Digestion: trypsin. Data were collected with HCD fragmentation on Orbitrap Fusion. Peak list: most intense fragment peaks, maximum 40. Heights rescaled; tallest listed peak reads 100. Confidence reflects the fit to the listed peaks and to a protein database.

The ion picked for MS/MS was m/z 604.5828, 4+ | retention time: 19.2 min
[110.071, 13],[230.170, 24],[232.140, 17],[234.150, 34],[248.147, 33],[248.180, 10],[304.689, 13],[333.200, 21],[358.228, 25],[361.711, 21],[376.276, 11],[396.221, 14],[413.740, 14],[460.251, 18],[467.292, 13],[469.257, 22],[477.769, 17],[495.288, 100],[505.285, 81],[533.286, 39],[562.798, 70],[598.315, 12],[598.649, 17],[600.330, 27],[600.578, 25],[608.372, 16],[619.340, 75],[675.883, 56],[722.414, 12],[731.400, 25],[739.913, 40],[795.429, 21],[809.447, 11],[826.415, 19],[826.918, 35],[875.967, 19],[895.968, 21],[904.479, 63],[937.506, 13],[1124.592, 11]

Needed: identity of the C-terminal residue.
That is arginine (R).

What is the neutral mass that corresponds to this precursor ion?
The calculation (m/z − 1.00728) × 4 returns 2414.302 Da.

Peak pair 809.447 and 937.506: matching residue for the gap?
The step is 128.059; glutamine (Q) has residue mass 128.059 and matches it.

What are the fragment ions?
| m/z | ion |
|---|---|
| 110.071 | imm. H |
| 230.170 | whole tag |
| 232.140 | y2 |
| 248.147 | b2 2+ |
| 304.689 | b3 2+ |
| 333.200 | b4 2+ |
| 358.228 | b1 |
| 361.711 | b5 2+ |
| 396.221 | b6-H2O 2+ |
| 460.251 | b7-H2O 2+ |
| 467.292 | a2 |
| 469.257 | b7 2+ |
| 495.288 | b2 |
| 505.285 | y6 2+ |
| 533.286 | b8 2+ |
| 562.798 | y7 2+ |
| 600.330 | parent-NH3 4+ |
| 600.578 | parent-NH3 4+ iso1 |
| 608.372 | b3 |
| 619.340 | y8 2+ |
| 675.883 | y9 2+ |
| 722.414 | b5 |
| 731.400 | y10-NH3 2+ |
| 739.913 | y10 2+ |
| 795.429 | y11-NH3 2+ |
| 809.447 | b6 |
| 875.967 | y13 2+ |
| 895.968 | y14-NH3 2+ |
| 904.479 | y14 2+ |
| 937.506 | b7 |
| 1124.592 | y7 |

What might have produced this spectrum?
- [+229.1629]-QHLGGSQQLLN[+0.9840]YK[+229.1629]QEGR	secure

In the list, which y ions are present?
y2, y6, y7, y8, y9, y10, y13 and y14.

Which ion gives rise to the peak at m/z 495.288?
m/z 495.288 corresponds to b2, i.e. the first 2 residues (QH), charge 1+.